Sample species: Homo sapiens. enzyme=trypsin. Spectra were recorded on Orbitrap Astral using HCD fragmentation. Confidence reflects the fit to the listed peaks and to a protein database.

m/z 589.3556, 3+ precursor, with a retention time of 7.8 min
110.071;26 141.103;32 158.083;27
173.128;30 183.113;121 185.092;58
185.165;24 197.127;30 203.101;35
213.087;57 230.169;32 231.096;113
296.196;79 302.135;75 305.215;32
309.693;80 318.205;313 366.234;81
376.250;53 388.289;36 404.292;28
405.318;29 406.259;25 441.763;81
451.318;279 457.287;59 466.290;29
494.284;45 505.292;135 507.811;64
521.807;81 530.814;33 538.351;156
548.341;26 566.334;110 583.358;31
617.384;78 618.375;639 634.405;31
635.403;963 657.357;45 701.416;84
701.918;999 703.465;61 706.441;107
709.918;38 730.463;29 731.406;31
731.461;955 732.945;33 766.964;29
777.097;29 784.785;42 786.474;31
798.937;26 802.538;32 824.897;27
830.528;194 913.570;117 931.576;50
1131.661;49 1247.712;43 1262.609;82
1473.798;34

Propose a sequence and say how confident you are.
(tmtpro)-AELLVTEAPSK(tmtpro)
Reliability: 0.99
Also possible: -

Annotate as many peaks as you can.
y1 at 451.32, y2 at 538.35, y3 at 635.40, y3++ at 318.21, y4 at 706.44, b1 at 376.25, b2 at 505.29, b3 at 618.38, b4 at 731.46, b5 at 830.53, b6 at 931.58, b8 at 1131.66, y3-NH3++ at 309.69, y8-NH3++ at 566.33, b6-H2O at 913.57, a4 at 703.47, a5 at 802.54, parent-H2O+++ at 583.36, int. PS at 185.09, int. TE-CO at 203.10, int. TE-H2O at 213.09, int. TE at 231.10, int. TEA at 302.14, whole tag at 305.22